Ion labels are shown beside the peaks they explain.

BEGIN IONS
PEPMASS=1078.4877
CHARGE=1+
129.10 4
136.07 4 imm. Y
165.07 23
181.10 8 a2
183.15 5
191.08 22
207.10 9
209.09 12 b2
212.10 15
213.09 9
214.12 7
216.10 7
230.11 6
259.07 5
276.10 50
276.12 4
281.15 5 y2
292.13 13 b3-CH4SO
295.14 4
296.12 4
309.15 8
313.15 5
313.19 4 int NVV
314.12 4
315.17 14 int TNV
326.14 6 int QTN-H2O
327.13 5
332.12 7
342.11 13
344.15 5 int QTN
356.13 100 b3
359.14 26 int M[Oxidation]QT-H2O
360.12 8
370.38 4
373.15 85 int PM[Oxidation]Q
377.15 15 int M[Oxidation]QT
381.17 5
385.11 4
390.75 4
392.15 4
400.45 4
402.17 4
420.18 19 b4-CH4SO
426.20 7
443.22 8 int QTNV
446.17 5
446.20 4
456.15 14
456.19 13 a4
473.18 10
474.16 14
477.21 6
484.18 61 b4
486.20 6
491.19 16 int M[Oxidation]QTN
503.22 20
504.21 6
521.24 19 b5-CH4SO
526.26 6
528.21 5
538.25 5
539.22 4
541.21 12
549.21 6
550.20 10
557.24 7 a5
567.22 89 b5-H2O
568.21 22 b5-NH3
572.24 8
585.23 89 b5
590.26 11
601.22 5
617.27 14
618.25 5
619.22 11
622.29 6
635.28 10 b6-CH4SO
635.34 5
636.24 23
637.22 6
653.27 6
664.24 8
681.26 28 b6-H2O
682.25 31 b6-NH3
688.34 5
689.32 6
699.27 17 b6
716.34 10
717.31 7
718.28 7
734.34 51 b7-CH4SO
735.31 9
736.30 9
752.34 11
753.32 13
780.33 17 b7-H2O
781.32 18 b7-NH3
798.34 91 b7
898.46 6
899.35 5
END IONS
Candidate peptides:
* [Gln->pyro-Glu]-QPM[Oxidation]QTNVVY, 99%
PTMs: cyclisation to pyroglutamate on the N-terminus and oxidation on M3
Molecular formula: C47H71N11O16S
Error: +0.3 ppm
Matched intensity: 60%
Bond coverage: 6 of 8
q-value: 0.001
Neutral mass: 1077.480 Da
Stretches of unproven order: Q1-P2, V8-Y9

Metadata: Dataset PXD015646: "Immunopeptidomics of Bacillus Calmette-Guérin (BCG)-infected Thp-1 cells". Experimental condition: organism: Homo sapiens infected with Mycobacterium bovis BCG; strain: THP-1; material: macrophage-like cells (PMA-differentiated); treatment: infection with BCG-GFP; extract: HLA class I-bound peptides (W6/32 immunoprecipitation); fraction: pooled odd HPLC fractions. Keep in mind that nobody digested this sample with a protease before measuring it. Tandem mass spectra were obtained on Orbitrap Fusion Lumos.